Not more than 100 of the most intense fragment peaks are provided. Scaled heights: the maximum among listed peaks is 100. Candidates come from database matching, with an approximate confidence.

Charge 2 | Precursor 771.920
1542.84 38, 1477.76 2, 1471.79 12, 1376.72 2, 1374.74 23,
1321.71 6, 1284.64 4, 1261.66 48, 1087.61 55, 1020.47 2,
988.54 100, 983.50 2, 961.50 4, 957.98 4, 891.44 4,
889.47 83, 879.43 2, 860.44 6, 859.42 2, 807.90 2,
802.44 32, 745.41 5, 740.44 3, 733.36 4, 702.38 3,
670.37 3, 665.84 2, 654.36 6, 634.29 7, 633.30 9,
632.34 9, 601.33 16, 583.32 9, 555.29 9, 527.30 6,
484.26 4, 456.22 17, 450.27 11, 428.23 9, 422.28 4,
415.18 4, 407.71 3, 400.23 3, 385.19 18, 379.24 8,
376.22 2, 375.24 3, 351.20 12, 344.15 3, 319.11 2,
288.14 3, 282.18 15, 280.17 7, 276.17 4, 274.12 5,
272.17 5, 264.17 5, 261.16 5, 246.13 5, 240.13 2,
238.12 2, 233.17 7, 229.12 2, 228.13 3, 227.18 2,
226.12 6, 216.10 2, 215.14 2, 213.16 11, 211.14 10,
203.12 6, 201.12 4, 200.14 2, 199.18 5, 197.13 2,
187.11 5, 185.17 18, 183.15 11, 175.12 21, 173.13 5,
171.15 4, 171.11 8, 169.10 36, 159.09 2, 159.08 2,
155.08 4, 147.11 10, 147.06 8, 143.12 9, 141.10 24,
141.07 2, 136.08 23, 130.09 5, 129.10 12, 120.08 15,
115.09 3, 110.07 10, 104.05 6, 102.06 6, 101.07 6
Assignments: y1 (175.12) | y2 (276.17) | y3 (375.24) | y5 (632.34) | y6 (745.41) | y7 (802.44) | y8 (889.47) | y9 (988.54) | y10 (1087.61) | y11 (1261.66) | y12 (1374.74) | y13 (1471.79) | b2 (169.10) | b3 (282.18) | b4 (456.22) | b5 (555.29) | b6 (654.36) | b3-H2O (264.17) | a2 (141.10) | a4 (428.23) | a5 (527.30) | precursor (1542.84) | int. GL-CO (143.12) | int. GL (171.11) | int. VT-CO (173.13) | int. PL-CO (183.15) | int. VS (187.11) | int. VT (201.12) | int. PL (211.14) | int. EV (229.12) | int. C[Propionamide]V-CO (246.13) | int. C[Propionamide]V (274.12) | int. LC[Propionamide] (288.14) | int. PLC[Propionamide] (385.19) | int. PLC[Propionamide]V (484.26) | int. PLC[Propionamide]VV (583.32) | imm Q (101.07) | imm E (102.06)
Candidate peptides:
- APLC[Propionamide]VVSGLQEVTR 90%
Mods: propionamide on C4
Calculated monoisotopic mass: 1541.8236 Da
Intensity explained: 67%
Backbone bonds with an ion: 12 of 13
Protein: 60S ribosomal protein L7a (Tb08.29O4.590, Q57VM1)
Protein positions: 141-154
Protein's organism: Trypanosoma brucei
Precursor neutral mass: 1541.825 Da

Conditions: The biological source of the sample is Trypanosoma brucei. Conditions of this sample: material: cells; time: bloodstream form. Proteolysis: trypsin. Instrument of acquisition: Q Exactive. Fragments with a clear isotope pattern were recalculated as singly charged ions.